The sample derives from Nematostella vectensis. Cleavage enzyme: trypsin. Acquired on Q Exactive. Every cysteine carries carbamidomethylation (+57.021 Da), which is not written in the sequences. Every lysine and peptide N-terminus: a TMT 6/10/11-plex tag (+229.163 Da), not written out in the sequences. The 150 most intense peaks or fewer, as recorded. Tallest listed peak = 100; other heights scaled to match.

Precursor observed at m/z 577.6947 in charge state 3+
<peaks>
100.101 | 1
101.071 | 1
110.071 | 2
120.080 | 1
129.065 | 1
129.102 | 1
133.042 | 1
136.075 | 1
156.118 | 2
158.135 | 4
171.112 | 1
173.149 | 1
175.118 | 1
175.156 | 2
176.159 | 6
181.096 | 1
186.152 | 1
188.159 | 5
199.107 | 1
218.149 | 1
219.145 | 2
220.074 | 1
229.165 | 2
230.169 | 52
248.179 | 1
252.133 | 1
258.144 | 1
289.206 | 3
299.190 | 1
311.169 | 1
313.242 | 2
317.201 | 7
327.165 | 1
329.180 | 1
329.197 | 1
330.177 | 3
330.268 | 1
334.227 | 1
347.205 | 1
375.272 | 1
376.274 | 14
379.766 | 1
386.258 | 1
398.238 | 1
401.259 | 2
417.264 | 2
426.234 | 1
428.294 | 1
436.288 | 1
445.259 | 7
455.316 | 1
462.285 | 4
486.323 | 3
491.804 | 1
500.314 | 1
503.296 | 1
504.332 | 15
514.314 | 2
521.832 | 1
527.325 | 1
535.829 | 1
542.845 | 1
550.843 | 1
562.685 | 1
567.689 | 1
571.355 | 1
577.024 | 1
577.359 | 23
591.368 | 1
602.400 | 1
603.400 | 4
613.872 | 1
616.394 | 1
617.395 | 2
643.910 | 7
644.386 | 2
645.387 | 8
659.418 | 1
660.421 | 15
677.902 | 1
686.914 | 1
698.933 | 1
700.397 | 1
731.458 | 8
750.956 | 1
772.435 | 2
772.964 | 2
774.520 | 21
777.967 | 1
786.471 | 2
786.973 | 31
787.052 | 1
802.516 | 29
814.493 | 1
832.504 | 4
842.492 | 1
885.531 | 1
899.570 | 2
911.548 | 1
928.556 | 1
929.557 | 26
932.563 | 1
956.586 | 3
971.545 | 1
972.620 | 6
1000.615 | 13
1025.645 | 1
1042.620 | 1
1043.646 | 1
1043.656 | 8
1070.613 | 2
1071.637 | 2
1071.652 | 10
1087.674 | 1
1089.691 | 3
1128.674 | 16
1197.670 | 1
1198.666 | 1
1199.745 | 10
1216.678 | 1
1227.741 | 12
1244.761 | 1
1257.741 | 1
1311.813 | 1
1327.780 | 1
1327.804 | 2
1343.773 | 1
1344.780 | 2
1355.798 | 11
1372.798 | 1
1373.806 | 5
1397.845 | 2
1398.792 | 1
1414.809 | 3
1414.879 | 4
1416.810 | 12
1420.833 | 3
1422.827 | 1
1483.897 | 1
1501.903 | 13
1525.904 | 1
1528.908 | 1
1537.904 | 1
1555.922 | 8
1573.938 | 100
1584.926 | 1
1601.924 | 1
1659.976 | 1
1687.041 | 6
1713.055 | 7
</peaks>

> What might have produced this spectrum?
SQKPTAGVQK, probability 99%

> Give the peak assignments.
101.071 Q immonium, 230.169 cleaved tag, 289.206 a1, 317.201 b1, 327.165 int(PTAG), 329.180 int(TAGV), 376.274 y1, 417.264 a2, 426.234 int(PTAGV), 445.259 b2, 486.323 y2-H2O, 491.804 b5-H2O++, 504.332 y2, 527.325 b6-H2O++, 603.400 y3, 643.910 y8++, 660.421 y4, 698.933 y9-H2O++, 731.458 y5, 774.520 a3, 802.516 b3, 814.493 y6-H2O, 832.504 y6, 899.570 b4, 911.548 y7-H2O, 929.557 y7, 972.620 a5, 1000.615 b5, 1043.656 a6, 1071.652 b6, 1128.674 b7, 1199.745 a8, 1227.741 b8, 1327.804 a9, 1355.798 b9, 1397.845 y9-NH3, 1414.879 y9

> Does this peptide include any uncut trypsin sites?
Count: 0.

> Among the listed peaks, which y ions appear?
y1, y2, y3, y4, y5, y6, y7, y8 and y9.

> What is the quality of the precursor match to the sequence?
The calculated m/z is 577.6959, so the error is -2.1 ppm.